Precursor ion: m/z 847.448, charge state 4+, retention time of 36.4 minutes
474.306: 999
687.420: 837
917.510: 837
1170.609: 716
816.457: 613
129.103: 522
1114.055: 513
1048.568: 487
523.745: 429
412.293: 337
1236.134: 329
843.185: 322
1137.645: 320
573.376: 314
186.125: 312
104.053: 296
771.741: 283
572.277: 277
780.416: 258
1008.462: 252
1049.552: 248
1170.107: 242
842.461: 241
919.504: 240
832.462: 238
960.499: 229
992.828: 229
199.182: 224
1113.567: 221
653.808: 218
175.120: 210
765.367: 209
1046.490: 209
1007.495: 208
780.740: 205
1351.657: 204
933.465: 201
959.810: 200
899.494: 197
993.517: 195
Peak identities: {"104.053": "imm M", "175.120": "y1", "199.182": "a2", "474.306": "y4", "523.745": "b9++", "572.277": "b10++", "573.376": "y5", "653.808": "b11++", "687.420": "y6", "780.416": "b20+++", "816.457": "y7", "843.185": "p-NH3++++", "899.494": "y8-H2O", "917.510": "y8", "1046.490": "b9", "1113.567": "b19++", "1170.107": "b20++"}
Potential peptides:
1) ILNMHGHENPYLLHKELGELMTENVTVVR [90%]
Modified residues: none
Formula: C149H240N42O44S2
Share of listed intensity explained: 49%
Cleavages seen: 11 of 28
Taxon: Acididesulfobacillus acetoxydans
Measured neutral mass: 3385.763 Da
Stretches of unproven order: I1-N9, L12-E19, T26-V28

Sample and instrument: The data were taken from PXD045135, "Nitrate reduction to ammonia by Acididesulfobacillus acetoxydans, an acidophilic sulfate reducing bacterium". Taxonomy: Acididesulfobacillus acetoxydans. Sample details: strain: DSM 29876; material: cells; medium: anoxic basal medium with glycerol and yeast extract; time: mid-exponential phase; treatment: nitrate as electron acceptor (20 mM nitrate). Enzyme used for proteolysis: trypsin. Acquisition: HCD on Orbitrap Exploris 480.